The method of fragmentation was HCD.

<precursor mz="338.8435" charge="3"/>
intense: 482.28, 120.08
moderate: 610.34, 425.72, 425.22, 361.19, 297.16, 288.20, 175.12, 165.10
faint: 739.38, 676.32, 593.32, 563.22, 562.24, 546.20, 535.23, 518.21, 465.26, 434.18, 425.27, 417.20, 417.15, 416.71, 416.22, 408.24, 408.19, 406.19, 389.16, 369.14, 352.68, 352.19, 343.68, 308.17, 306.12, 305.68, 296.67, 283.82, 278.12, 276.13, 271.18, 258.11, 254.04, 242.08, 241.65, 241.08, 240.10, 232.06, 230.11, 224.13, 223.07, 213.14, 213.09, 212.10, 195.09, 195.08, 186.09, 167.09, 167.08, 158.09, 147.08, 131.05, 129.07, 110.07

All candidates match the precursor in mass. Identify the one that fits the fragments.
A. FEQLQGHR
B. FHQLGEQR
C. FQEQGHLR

Option C. Number of matched b and y ions: 3 for A, 1 for B and 10 for C.

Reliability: very high, 99%
Fragment assignments: 120.08 (immonium F) | 482.28 (y4) | 425.72 (y7-NH3²⁺) | 288.20 (y2) | 175.12 (y1) | 425.22 (y7-H2O²⁺) | 361.19 (y6-H2O²⁺) | 610.34 (y5) | 297.16 (y5-NH3²⁺) | 593.32 (y5-NH3) | 425.27 (y3) | 240.10 (int. QE-H2O) | 110.07 (immonium H) | 213.14 (y3²⁺) | 241.65 (y4²⁺) | 276.13 (b2) | 258.11 (int. QE) | 739.38 (y6) | 271.18 (y2-NH3) | 230.11 (int. QE-CO) | 158.09 (y1-NH3) | 465.26 (y4-NH3) | 308.17 (int. GHL) | 305.68 (y5²⁺) | 408.24 (y3-NH3)